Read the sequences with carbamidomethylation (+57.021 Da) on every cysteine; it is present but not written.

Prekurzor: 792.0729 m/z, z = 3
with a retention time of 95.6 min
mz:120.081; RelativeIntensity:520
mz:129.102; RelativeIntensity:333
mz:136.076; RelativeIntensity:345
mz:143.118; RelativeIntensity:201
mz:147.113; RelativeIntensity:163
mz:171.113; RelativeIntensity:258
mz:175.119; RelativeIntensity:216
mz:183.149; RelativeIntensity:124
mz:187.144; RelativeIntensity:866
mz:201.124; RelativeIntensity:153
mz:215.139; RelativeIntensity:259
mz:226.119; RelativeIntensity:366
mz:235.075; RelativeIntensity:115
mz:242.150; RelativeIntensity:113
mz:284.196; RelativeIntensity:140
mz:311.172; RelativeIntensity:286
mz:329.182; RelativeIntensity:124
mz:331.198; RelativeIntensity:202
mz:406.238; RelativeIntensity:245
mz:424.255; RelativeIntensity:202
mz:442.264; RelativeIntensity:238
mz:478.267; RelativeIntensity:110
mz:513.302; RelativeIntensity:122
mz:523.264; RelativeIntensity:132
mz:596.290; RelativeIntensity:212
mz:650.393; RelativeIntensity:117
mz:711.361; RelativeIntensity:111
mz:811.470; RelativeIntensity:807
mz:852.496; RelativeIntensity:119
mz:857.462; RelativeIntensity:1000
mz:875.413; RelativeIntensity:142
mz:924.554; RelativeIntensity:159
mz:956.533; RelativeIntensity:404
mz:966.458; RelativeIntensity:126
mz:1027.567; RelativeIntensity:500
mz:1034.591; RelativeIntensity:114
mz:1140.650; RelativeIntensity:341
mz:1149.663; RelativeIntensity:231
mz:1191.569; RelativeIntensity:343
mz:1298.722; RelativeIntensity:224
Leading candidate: IPAVVSTPSISMPQLDMEFPSK
Conf.: 90%
Competing matches: -
Molecular formula: C106H172N24O33S2
Monoisotopic mass: 2373.1960 Da
Precursor mass error: +0.4 ppm
Intensity explained: 22%
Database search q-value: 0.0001
From protein: Vitellogenin domain-containing protein (pum2, A0A8C4GTF6)
Position in protein: 1237-1258
Species: Dicentrarchus labrax
Precursor neutral mass: 2373.197 Da
Order not shown by the fragments: I1-M12, P13-Q14, L15-E18, P20-S21
Fragment assignments: 120.081 = immonium F; 129.102 = y1-H2O; 147.113 = y1; 183.149 = a2; 331.198 = y3; 478.267 = y4; 596.290 = y10^2; 650.393 = b7-H2O; 966.458 = y8; 1034.591 = b11-H2O; 1191.569 = y10
Likely co-fragmented peptide: GIISALAVPLLEEEK, charge 2, m/z 791.46; its peaks: 171.113 = b2; 284.196 = b3; 442.264 = b5; 857.462 = y7; 956.533 = y8; 1027.567 = y9; 1140.650 = y10; 1298.722 = y12

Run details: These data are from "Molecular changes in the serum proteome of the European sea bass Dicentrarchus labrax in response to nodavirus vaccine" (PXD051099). Organism(s): Dicentrarchus labrax. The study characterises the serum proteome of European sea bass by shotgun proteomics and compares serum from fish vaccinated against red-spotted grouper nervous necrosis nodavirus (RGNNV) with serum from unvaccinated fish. Conditions of this sample: material: blood serum. Protease used: trypsin. Note that the instrument was Orbitrap Exploris 480.